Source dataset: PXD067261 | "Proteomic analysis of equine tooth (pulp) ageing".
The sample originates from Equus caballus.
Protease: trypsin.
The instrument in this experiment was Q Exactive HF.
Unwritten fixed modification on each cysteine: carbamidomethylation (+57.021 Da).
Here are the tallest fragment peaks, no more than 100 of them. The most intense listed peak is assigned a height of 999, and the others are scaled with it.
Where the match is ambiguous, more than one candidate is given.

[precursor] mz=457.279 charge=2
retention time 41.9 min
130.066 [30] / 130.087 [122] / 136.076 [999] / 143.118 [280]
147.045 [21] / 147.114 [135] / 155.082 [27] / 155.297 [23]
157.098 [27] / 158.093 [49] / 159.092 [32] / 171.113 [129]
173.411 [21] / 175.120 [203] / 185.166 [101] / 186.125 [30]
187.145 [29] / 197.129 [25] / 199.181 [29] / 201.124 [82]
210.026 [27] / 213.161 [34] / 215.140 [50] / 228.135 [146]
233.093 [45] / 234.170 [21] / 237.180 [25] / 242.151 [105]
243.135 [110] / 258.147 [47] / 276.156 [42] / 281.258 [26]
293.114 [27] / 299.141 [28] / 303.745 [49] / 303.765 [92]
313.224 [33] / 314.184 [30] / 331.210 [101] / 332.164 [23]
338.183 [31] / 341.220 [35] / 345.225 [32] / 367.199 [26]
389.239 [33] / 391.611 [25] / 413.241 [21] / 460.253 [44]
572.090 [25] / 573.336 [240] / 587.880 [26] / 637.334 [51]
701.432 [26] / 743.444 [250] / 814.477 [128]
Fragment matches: a2 at 143.118 | y1-NH3 at 158.093 | b2 at 171.113 | y1 at 175.120 | b3 at 228.135 | internal-AGI at 242.151 | a4 at 313.224 | y3-NH3 at 314.184 | y3 at 331.210 | b4 at 341.220 | internal-GILE at 413.241 | y4 at 460.253 | y5 at 573.336 | y7 at 743.444 | y8 at 814.477
Candidates:
1. VAGILEVGR (confidence 0.99)
Molecular formula: C40H72N12O12
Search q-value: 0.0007
Protein: protein-glutamine gamma-glutamyltransferase (TGM3, F6YMM5)
Species: Equus caballus
Measured neutral mass: 912.543 Da
Residues whose order the peaks leave open: V7-G8